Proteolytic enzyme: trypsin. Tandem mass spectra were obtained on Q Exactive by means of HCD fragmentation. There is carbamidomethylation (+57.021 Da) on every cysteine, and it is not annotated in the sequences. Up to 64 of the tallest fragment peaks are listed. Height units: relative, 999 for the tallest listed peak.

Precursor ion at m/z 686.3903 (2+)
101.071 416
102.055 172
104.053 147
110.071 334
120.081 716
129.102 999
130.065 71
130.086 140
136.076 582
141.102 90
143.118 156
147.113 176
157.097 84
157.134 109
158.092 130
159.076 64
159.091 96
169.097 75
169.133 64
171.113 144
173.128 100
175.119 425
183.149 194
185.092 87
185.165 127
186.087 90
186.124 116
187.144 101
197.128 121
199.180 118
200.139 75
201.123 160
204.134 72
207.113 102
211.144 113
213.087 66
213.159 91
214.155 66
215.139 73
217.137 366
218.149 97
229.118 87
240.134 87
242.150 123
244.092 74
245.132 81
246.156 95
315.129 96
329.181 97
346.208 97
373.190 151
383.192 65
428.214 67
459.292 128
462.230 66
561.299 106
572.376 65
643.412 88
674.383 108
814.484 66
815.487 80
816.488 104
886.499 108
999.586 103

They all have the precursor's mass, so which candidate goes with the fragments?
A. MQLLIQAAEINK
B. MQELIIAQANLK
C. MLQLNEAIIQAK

C
b and y ions matched to peaks: 4 for A, 1 for B and 10 for C.

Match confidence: 99%
Fragment annotation: 101.071 -> imm(Q), 102.055 -> imm(E), 104.053 -> imm(M), 129.102 -> y1-H2O, 130.086 -> y1-NH3, 147.113 -> y1, 200.139 -> y2-H2O, 201.123 -> y2-NH3, 217.137 -> a2, 218.149 -> y2, 245.132 -> b2, 315.129 -> int(NEA), 329.181 -> y3-NH3, 346.208 -> y3, 373.190 -> b3, 428.214 -> int(LNEA), 459.292 -> y4, 572.376 -> y5, 643.412 -> y6, 886.499 -> y8, 999.586 -> y9